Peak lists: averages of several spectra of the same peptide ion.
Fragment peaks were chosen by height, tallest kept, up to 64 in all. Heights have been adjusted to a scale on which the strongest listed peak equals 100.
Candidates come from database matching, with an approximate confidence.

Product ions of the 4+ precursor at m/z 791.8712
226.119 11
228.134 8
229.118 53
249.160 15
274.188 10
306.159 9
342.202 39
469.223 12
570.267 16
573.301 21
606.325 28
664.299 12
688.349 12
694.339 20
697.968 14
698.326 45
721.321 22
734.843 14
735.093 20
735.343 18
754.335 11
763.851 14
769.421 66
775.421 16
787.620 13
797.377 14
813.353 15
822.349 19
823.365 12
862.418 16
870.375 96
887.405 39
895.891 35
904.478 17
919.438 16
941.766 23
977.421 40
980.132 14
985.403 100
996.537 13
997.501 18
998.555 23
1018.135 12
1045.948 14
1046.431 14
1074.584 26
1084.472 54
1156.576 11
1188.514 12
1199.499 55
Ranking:
1. LDLYGKVDGLHYFSDNKDVDGDQTYMR | almost certain, 99%
Calculated monoisotopic mass: 3163.4557 Da | Explained intensity: 74% | From protein: Outer membrane porin C (ompC, P06996) | Residues: 32-58 | Species: Escherichia coli | Order not shown by the fragments: L1-D2, G5-V7, G9-L10, S14-D15, M26-R27
Identified fragments: 229.118: b2 | 306.159: y2 | 342.202: b3 | 469.223: y3 | 570.267: y4 | 606.325: b11^2+ | 664.299: y11^2+ | 694.339: b18^3+ | 698.326: y5 | 721.321: y12^2+ | 734.843: y25^4+ | 735.093: y25^4+ isotope | 735.343: y25^4+ 2nd isotope | 754.335: y19^3+ | 787.620: precursor-17^4+ | 813.353: y6 | 822.349: y14^2+ | 862.418: b15^2+ | 870.375: y7 | 887.405: y23^3+ | 895.891: y15^2+ | 904.478: b8 | 919.438: b16^2+ | 941.766: y24^3+ | 977.421: y16^2+ | 985.403: y8 | 1045.948: y17^2+ | 1074.584: b10 | 1084.472: y9 | 1188.514: y20^2+ | 1199.499: y10

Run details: Species: Escherichia coli. Tandem mass spectra were obtained by HCD.